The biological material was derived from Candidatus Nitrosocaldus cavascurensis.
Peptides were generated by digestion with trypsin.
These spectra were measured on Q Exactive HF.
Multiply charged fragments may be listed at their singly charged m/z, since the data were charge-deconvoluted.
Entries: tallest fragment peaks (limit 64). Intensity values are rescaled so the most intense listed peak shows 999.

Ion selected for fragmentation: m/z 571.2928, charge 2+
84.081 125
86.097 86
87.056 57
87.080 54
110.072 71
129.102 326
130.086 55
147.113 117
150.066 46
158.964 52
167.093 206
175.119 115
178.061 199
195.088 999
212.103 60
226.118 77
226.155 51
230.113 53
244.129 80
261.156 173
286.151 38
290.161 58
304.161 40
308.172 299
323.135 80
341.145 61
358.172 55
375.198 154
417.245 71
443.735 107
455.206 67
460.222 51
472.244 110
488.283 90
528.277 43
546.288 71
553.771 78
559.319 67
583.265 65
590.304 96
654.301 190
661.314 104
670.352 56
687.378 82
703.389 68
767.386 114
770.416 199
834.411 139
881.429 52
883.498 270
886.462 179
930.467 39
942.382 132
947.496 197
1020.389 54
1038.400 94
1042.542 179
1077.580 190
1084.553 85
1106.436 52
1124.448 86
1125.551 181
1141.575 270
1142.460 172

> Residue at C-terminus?
The residue is lysine (K).

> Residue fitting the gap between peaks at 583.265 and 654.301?
The residue mass of alanine (A) is 71.037, which matches the gap of 71.036.

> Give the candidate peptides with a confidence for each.
GHLM(ox)QALNNK
Confidence: confident

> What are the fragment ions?
84.081 imm K-NH3 | 86.097 imm L/I | 87.056 imm N | 110.072 imm H | 129.102 y1-H2O | 130.086 y1-NH3 | 147.113 y1 | 167.093 a2 | 195.088 b2 | 244.129 y2-NH3 | 261.156 y2 | 290.161 b3-H2O | 308.172 b3 | 358.172 y3-NH3 | 375.198 y3 | 455.206 b4 | 460.222 internal-LM(ox)QA | 488.283 y4 | 559.319 y5 | 583.265 b5 | 590.304 b6-CH4SO | 654.301 b6 | 670.352 y6-NH3 | 687.378 y6 | 703.389 b7-CH4SO | 767.386 b7 | 770.416 y7-CH4SO | 834.411 y7 | 881.429 b8 | 883.498 y8-CH4SO | 930.467 y8-NH3 | 947.496 y8 | 1084.553 y9 | 1141.575 parent

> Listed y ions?
y1, y2, y3, y4, y5, y6, y7, y8 and y9.

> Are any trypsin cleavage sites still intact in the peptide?
No.